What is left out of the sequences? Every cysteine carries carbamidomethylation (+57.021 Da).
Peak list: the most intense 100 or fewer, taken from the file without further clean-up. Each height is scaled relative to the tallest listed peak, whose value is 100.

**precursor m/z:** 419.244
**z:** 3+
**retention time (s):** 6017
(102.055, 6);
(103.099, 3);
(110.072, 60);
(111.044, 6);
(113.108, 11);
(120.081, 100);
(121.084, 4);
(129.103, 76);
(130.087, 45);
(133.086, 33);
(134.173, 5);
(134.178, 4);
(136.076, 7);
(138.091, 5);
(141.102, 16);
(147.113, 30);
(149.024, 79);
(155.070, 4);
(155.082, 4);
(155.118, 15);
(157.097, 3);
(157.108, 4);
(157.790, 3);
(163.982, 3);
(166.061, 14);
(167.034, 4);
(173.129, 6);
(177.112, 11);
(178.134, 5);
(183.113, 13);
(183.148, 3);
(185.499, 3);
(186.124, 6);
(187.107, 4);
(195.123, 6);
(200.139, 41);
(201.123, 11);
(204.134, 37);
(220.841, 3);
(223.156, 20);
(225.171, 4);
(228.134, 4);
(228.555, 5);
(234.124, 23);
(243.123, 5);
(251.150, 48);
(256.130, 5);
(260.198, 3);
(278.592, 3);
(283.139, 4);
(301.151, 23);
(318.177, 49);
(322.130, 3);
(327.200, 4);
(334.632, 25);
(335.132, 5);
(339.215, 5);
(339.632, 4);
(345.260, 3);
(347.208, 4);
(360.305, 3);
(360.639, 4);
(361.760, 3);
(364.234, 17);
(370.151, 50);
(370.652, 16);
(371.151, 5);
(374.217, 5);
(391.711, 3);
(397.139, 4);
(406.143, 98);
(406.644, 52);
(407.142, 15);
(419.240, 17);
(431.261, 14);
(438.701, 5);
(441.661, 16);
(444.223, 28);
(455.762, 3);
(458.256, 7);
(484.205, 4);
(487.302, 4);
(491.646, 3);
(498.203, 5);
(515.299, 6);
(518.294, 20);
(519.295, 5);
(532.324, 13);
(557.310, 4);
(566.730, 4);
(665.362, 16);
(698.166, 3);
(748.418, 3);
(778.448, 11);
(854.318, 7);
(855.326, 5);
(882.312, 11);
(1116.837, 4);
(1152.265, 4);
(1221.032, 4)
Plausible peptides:
1. NLLHLFSINGK: 99%
Elemental formula: C58H94N16O15
Calculated monoisotopic mass: 1254.7085 Da
Share of listed intensity explained: 41%
Bond coverage: 9 of 10
Observed mass: 1254.710 Da
Order not fixed by the main ion series: N1-L2
Fragment matches:
imm H	110.072
imm F	120.081
imm F M+1	121.084
y1-H2O	129.103
y1-NH3	130.087
y1	147.113
y2-H2O	186.124
y2-NH3	187.107
a2	200.139
y2	204.134
b2	228.134
y3-NH3	301.151
y3	318.177
int(LLH)	364.234
parent^3+	419.240
y4	431.261
y8^2+	458.256
y5	518.294
y5 M+1	519.295
y6	665.362
y7	778.448

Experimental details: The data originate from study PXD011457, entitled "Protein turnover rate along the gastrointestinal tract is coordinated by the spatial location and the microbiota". The sample is from Mus musculus. The sample: fraction: SAX fraction pH 11. Proteins were cut into peptides with trypsin. Fragmentation | HCD.